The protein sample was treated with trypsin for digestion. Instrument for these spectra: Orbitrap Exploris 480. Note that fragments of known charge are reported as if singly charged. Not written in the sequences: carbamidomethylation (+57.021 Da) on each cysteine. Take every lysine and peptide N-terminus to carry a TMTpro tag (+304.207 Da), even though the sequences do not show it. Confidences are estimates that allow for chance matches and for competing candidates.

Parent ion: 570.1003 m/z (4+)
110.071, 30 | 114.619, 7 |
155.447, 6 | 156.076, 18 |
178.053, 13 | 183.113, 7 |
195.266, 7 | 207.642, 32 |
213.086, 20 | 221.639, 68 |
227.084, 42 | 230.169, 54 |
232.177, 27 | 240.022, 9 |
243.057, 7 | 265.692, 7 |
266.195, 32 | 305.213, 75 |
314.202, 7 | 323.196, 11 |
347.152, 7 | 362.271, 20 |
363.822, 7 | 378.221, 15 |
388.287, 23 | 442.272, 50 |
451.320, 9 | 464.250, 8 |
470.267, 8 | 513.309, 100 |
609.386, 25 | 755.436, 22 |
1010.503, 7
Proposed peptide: HALEVGPDKLTGK, 90%
Elemental formula: C84[13C]21H176N20[15N]6O28 | Bond coverage: 5 of 12 | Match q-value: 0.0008 | Observed mass: 2276.372 Da | Order not shown by the fragments: L3-E4, V5-L10, T11-G12
Fragment assignments:
110.071, 30 [immonium H] | 114.619, 7 [unassigned] |
155.447, 6 [unassigned] | 156.076, 18 [unassigned] |
178.053, 13 [unassigned] | 183.113, 7 [unassigned] |
195.266, 7 [unassigned] | 207.642, 32 [unassigned] |
213.086, 20 [internal PD] | 221.639, 68 [b1^2+] |
227.084, 42 [unassigned] | 230.169, 54 [unassigned] |
232.177, 27 [unassigned] | 240.022, 9 [unassigned] |
243.057, 7 [unassigned] | 265.692, 7 [unassigned] |
266.195, 32 [unassigned] | 305.213, 75 [cleaved tag] |
314.202, 7 [unassigned] | 323.196, 11 [unassigned] |
347.152, 7 [unassigned] | 362.271, 20 [unassigned] |
363.822, 7 [unassigned] | 378.221, 15 [b4^2+] |
388.287, 23 [unassigned] | 442.272, 50 [b1] |
451.320, 9 [y1] | 464.250, 8 [unassigned] |
470.267, 8 [unassigned] | 513.309, 100 [b2] |
609.386, 25 [y3] | 755.436, 22 [b4] |
1010.503, 7 [unassigned]